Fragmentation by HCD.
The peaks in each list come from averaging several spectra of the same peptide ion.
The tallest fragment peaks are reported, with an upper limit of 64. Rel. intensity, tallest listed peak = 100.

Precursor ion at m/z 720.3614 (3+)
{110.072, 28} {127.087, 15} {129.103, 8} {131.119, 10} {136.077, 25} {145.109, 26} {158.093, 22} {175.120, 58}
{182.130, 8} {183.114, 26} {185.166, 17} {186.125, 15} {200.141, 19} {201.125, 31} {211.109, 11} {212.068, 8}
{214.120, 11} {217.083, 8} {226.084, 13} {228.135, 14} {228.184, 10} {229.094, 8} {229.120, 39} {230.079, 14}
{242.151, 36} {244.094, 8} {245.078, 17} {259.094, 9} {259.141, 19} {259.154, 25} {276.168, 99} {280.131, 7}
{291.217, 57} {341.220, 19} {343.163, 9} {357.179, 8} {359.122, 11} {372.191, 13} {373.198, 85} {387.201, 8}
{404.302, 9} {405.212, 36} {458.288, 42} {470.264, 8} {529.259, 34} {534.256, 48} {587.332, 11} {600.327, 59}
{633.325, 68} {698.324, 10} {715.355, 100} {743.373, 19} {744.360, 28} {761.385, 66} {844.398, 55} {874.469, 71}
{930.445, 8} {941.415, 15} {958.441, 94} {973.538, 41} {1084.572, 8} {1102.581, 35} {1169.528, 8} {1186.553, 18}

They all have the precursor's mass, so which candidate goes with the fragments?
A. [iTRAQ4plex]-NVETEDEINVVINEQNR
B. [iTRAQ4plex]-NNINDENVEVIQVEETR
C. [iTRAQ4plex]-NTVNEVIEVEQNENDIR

Option B. The matched b and y ions number 3 for A, 16 for B and 3 for C.

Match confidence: 99%
Peak identities: whole tag at 145.109, y1-NH3 at 158.093, y1 at 175.120, int NV-CO at 186.125, int NI-CO at 200.141, int VE-CO at 201.125, int VE-H2O at 211.109, int NV at 214.120, int DE-CO at 217.083, int EN-H2O at 226.084, int NI at 228.135, int VE at 229.120, int ND at 230.079, int IQ at 242.151, int EN at 244.094, int DE at 245.078, int EE at 259.094, y2-NH3 at 259.141, b1 at 259.154, y2 at 276.168, int VIQ at 341.220, int IND at 343.163, int QVE at 357.179, int NDE at 359.122, y6-H2O++ at 372.191, b2 at 373.198, y3-H2O at 387.201, y3 at 405.212, a3 at 458.288, int EVIQ at 470.264, y4 at 534.256, b4 at 600.327, y5 at 633.325, b5-NH3 at 698.324, b5 at 715.355, y6-H2O at 743.373, y6-NH3 at 744.360, y6 at 761.385, b6 at 844.398, y7 at 874.469, a7 at 930.445, b7-NH3 at 941.415, b7 at 958.441, y8 at 973.538, y9-H2O at 1084.572, y9 at 1102.581, b9-NH3 at 1169.528, b9 at 1186.553